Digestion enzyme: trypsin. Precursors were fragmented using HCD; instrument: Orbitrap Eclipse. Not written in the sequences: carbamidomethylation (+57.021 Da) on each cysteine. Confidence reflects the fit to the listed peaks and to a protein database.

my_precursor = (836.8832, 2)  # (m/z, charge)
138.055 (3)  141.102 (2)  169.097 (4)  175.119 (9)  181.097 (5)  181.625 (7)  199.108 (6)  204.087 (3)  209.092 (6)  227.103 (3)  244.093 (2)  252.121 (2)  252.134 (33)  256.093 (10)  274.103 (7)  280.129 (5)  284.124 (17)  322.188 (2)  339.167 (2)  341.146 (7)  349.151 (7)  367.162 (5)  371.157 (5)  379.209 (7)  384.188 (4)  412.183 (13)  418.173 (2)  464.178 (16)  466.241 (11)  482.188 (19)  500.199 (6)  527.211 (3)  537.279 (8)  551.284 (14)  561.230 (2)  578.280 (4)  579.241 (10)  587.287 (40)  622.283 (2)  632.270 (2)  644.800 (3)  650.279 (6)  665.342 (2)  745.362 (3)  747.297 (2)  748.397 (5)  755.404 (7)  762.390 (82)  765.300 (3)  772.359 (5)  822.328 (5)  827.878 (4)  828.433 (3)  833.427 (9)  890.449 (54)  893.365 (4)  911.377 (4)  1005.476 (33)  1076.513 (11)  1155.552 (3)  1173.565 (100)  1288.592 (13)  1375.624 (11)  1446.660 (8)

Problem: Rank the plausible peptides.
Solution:
1) EPASDPADGAPQASGFR (99%)

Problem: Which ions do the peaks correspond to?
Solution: 141.10 internal-PA-CO, 169.10 internal-PA, 175.12 y1, 199.11 a2, 209.09 b2-H2O, 227.10 b2, 244.09 internal-ADG, 256.09 internal-ASD-H2O, 274.10 internal-ASD, 280.13 b3-H2O, 284.12 internal-DPA, 322.19 y2, 341.15 internal-PADG, 367.16 b4-H2O, 371.16 internal-PASD, 379.21 y3, 384.19 internal-PQAS, 412.18 internal-PADGA, 466.24 y4, 482.19 b5-H2O, 500.20 b5, 537.28 y5, 578.28 y12-H2O^2+, 579.24 b6-H2O, 587.29 y12^2+, 644.80 y13^2+, 650.28 b7-H2O, 665.34 y6, 745.36 y7-NH3, 762.39 y7, 765.30 b8-H2O, 772.36 y16^2+, 822.33 b9-H2O, 827.88 p-H2O^2+, 833.43 y8, 890.45 y9, 893.37 b10-H2O, 911.38 b10, 1005.48 y10, 1076.51 y11, 1155.55 y12-H2O, 1173.57 y12, 1288.59 y13, 1375.62 y14, 1446.66 y15

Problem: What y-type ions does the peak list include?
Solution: y1, y2, y3, y4, y5, y6, y7, y8, y9, y10, y11, y12, y13, y14, y15 and y16.